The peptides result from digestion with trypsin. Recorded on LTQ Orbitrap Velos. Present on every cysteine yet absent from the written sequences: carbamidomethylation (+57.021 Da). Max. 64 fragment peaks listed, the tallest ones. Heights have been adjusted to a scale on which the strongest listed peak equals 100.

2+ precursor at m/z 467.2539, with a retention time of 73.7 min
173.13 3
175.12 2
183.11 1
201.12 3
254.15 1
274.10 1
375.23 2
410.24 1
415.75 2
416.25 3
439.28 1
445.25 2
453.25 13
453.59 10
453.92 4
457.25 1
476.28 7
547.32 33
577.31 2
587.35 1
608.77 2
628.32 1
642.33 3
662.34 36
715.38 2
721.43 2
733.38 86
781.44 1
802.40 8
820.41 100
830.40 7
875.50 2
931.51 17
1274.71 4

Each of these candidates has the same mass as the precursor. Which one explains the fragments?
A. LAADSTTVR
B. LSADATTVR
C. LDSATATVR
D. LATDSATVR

Candidate B. b and y ion matches: 4 for A, 8 for B, 4 for C and 3 for D.

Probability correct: 99%
Fragment matches:
173.13  a2
175.12  y1
183.11  b2-H2O
201.12  b2
254.15  b3-H2O
274.10  SAD internal
375.23  y3
476.28  y4
547.32  y5
662.34  y6
715.38  y7-H2O
733.38  y7
802.40  y8-H2O
820.41  y8